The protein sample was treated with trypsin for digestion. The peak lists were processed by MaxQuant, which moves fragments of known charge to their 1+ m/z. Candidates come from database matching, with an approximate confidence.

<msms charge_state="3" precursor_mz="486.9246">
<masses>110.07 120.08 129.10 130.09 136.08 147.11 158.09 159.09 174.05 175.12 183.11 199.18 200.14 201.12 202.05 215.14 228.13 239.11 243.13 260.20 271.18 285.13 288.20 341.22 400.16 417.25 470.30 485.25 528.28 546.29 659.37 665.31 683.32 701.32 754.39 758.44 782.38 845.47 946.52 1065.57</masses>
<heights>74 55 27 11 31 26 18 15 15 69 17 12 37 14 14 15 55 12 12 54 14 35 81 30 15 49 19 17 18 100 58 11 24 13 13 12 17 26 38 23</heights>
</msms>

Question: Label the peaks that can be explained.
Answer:
175.12 y1 +R
288.20 y2 +L
417.25 y3 +E
546.29 y4 +E
659.37 y5 +L
758.44 y6 +V
845.47 y7 +S
946.52 y8 +T
701.32 b6
158.09 y1-NH3
271.18 y2-NH3
528.28 y4-H2O
1065.57 y9-H2O
683.32 b6-H2O
782.38 b7-H2O
201.12 a2
215.14 int LE-CO
239.11 int HT
243.13 int LE
285.13 int FH
400.16 int DFH
110.07 immonium H
120.08 immonium F

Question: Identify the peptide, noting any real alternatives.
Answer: LDFHTSVLEELR
Probability correct: 0.99

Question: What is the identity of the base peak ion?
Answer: The peak at m/z 546.29 is y4: the last 4 residues (EELR), charge 1+.

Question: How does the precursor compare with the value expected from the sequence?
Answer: The calculated m/z equals 486.9244; accordingly, the error equals +0.4 ppm.

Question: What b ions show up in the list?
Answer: b6.